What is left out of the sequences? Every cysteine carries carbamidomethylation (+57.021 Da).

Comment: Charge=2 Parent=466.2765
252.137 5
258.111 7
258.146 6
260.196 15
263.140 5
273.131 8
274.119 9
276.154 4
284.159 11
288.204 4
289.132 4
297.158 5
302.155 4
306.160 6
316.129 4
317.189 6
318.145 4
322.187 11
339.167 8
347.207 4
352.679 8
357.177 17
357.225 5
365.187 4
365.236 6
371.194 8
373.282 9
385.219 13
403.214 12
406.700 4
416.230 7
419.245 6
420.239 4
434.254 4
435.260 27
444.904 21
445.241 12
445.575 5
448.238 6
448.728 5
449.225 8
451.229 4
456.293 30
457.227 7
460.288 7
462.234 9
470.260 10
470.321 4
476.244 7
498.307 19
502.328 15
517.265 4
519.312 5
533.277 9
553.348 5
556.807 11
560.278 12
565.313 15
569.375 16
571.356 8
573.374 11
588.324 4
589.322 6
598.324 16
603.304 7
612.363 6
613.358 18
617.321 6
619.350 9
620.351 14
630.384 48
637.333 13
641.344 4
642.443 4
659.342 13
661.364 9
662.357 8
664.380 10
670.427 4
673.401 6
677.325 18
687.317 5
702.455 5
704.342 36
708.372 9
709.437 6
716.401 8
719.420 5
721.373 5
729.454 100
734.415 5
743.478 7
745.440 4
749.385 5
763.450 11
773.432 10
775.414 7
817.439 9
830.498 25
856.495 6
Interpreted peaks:
- 260.20: y2 +LK
- 373.28: y3 +I
- 502.33: y4 +E
- 630.38: y5 +Q
- 729.45: y6 +V
- 365.24: y6^2
- 830.50: y7 +T
- 612.36: y5-H2O
- 613.36: y5-NH3
- 284.16: b3-H2O
- 339.17: VQE-H2O internal
- 357.18: VQE internal
- 371.19: QEI internal
- 470.26: VQEI internal
Peptide call: TTVQEILK (0.99)
Chemical formula: C41H74N10O14
Cleavages seen: 6 of 7
Observed mass: 930.538 Da
Stretches of unproven order: L7-K8

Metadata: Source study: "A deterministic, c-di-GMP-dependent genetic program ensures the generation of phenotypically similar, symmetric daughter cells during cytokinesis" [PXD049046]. Sample source (organism): Myxococcus xanthus. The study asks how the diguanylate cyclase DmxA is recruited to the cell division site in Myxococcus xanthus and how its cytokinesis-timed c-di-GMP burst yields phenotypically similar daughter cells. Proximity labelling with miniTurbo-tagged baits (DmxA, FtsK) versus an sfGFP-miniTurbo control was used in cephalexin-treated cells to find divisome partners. The peptides come from proteins digested with trypsin. MS instrument: Orbitrap Exploris 480 | fragmentation: HCD.